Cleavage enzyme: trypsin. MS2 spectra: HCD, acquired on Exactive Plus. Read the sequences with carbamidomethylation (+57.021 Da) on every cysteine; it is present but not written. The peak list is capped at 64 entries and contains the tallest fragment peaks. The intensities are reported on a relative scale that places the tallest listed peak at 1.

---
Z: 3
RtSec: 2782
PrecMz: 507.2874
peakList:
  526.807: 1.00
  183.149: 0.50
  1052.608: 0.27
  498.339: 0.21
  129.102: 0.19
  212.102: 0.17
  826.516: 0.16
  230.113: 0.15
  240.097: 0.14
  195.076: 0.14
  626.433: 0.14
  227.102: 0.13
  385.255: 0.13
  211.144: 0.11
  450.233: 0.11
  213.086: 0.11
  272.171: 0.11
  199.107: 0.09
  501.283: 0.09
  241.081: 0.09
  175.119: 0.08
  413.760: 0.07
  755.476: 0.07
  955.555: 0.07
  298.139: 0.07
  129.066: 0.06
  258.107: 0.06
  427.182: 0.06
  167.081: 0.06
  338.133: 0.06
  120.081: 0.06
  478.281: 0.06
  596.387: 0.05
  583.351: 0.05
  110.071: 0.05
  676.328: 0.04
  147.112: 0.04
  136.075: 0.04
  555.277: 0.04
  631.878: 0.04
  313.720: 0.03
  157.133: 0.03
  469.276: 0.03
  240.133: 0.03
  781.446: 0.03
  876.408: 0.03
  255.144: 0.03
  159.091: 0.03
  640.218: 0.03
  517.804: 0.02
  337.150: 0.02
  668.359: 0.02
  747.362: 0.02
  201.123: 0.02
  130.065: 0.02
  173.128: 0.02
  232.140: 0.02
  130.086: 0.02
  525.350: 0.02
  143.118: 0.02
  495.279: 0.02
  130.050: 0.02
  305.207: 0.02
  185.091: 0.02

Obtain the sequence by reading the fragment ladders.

Precursor neutral mass is 1518.840 Da (m/z 507.2874, charge state 3+).

We read the y series from the C-terminus, starting from water plus a proton (19.018):
y1 175.119: +156.101 = R
y2 272.171: +97.052 = P
y3 385.255: +113.084 = L/I
y4 498.339: +113.084 = L/I
y5 626.433: +128.094 = K
y6 755.476: +129.043 = E
y7 826.516: +71.040 = A
y8 955.555: +129.039 = E
y9 1052.608: +97.053 = P
Gap between the last y ion and the whole peptide (MH+): 467.24 = a gap, left open

The steps fix <467.24>PEAEKLLPR, where a mass stands for residues that they leave open. I and L are not distinguished.

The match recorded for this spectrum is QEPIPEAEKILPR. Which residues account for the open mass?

The gap of 467.24 is QEPI, calculated 467.238.
Whole peptide: calculated 1518.841 Da, measured 1518.840.

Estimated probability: 0.99
Fragment matches: 175.119 y1; 183.149 int. PI-28; 199.107 int. EP-28; 211.144 int. PI; 227.102 int. EP; 230.113 a2; 240.097 b2-18; 241.081 b2-17; 255.144 y2-17; 258.107 b2; 272.171 y2; 298.139 int. PEA; 305.207 y5-17^2; 313.720 y5^2; 337.150 b3-18; 338.133 b3-17; 385.255 y3; 413.760 y7^2; 427.182 int. PEAE; 450.233 b4-18; 469.276 y8-18^2; 478.281 y8^2; 498.339 y4; 501.283 precursor-18^3; 517.804 y9-18^2; 526.807 y9^2; 555.277 int. PEAEK; 583.351 y10^2; 626.433 y5; 631.878 y11^2; 668.359 int. PEAEKI; 676.328 b6-18; 747.362 b7-18; 755.476 y6; 826.516 y7; 876.408 b8-18; 955.555 y8; 1052.608 y9